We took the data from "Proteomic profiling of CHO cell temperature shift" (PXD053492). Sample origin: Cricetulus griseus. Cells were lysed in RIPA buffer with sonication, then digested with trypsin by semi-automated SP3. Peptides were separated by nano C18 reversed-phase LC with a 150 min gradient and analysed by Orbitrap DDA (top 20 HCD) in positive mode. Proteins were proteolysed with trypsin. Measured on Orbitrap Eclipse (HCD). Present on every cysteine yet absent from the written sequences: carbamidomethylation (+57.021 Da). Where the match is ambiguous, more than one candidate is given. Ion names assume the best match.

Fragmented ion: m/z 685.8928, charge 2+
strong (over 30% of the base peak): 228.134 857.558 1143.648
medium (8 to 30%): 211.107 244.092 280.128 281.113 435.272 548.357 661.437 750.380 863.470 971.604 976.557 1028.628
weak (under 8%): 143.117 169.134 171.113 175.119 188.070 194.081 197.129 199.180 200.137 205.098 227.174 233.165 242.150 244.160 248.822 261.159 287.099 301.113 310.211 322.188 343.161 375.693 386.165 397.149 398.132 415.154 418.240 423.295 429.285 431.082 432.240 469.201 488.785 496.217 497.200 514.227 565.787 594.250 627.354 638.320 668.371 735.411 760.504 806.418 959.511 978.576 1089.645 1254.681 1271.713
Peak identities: y7+ (857.56) | y10+ (1143.65) | b2+ (228.13) | y9+ (1028.63) | y4+ (548.36) | y5+ (661.44) | b2-NH3+ (211.11) | y3+ (435.27) | y8+ (971.60) | internal QD (244.09) | b3+ (343.16) | b5-NH3+ (497.20) | y7++ (429.29) | internal LF-CO (233.17) | y2+ (322.19) | y11-H2O++ (627.35) | y6+ (760.50) | y1+ (175.12) | internal PV-CO (169.13) | internal LF (261.16) | y11-NH3+ (1254.68) | internal QDG (301.11) | b5+ (514.23) | internal DGN (287.10) | internal PV (197.13) | a2+ (200.14) | internal IL (227.17) | internal PVIL (423.30) | b6-NH3+ (594.25) | internal IL-CO (199.18) | b5-H2O+ (496.22) | y11+ (1271.71) | y3-NH3+ (418.24) | internal PVI (310.21)
Best hit: VQDGNPVILLFR
Est. probability: 99%
Modified residues: none; Chemical formula: C63H103N17O17; Backbone bonds with an ion: 11 of 11; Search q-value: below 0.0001; Protein match: Aladin (Aaas, G3HV48); Protein positions: 421-432; Residues whose order the peaks leave open: none